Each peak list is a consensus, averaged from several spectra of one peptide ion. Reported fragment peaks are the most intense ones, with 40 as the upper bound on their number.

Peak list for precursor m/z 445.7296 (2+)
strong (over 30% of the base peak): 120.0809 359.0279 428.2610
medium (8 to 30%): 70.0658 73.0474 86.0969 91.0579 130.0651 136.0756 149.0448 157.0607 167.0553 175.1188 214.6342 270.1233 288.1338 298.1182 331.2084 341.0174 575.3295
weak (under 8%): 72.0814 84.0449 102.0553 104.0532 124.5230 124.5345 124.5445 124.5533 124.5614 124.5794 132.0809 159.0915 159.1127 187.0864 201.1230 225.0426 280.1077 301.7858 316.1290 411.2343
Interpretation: EWFPGVR (prob. 0.98)
Modified residues: none | Elemental formula: C43H59N11O10 | Intensity explained: 54% | Cleavages seen: 4 of 6 | From protein: Putative beta-xylosidase (yagH, P77713) | Residues: 32-38 | Order not fixed by the main ion series: E1-W2, G5-V6
Labelled peaks: 175.12 [y1], 331.21 [y3], 428.26 [y4], 214.63 [y4^2+], 575.33 [y5], 316.13 [b2], 411.23 [y4-NH3], 298.12 [b2-H2O], 102.06 [a1], 288.13 [a2], 70.07 [imm P], 72.08 [imm V], 84.04 [imm E-H2O], 120.08 [imm F], 159.09 [imm W]

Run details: organism=Escherichia coli. Spectra were acquired by HCD fragmentation.